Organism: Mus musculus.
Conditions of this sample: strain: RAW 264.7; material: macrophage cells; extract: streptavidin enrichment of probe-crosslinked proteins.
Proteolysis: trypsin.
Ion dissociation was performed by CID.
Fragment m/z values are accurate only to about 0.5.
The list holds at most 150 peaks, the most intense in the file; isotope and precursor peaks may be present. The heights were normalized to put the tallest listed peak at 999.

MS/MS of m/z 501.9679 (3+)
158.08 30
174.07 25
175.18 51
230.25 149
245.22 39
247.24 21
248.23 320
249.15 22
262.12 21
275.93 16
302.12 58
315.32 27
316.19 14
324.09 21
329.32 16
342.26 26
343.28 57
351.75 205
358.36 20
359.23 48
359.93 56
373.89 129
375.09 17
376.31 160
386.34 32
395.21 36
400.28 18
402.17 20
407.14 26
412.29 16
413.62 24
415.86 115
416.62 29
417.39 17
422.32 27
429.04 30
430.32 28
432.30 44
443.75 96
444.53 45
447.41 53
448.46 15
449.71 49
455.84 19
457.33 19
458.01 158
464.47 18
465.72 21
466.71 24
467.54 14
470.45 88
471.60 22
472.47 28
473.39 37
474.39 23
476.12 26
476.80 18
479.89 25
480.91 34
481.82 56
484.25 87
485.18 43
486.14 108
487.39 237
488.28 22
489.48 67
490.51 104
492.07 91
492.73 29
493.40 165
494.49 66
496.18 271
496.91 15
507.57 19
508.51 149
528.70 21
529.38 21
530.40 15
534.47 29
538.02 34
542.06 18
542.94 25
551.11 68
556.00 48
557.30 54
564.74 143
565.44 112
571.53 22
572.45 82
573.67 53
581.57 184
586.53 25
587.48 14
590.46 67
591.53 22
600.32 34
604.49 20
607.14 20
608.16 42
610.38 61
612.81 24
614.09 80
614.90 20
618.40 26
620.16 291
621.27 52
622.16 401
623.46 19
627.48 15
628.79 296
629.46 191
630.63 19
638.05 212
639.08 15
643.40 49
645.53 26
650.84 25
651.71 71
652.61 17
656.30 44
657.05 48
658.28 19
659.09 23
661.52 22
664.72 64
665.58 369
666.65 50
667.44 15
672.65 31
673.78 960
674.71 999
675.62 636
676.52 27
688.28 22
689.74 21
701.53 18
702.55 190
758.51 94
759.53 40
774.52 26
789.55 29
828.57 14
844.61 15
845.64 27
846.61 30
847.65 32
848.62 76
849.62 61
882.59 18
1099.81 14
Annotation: 376.31 (y1 +K[TMT6plex]) | 622.16 (y3 +M[Oxidation]V) | 373.89 (y7^3) | 674.71 (y10^2 +SAA) | 386.34 (b5) | 564.74 (b11^2) | 665.58 (y10-H2O^2) | 496.18 (prec-H2O^3)
Putative peptide: VGSAALRVQM[Oxidation]VK[TMT6plex] (uncertain)
Neutral mass: 1502.882 Da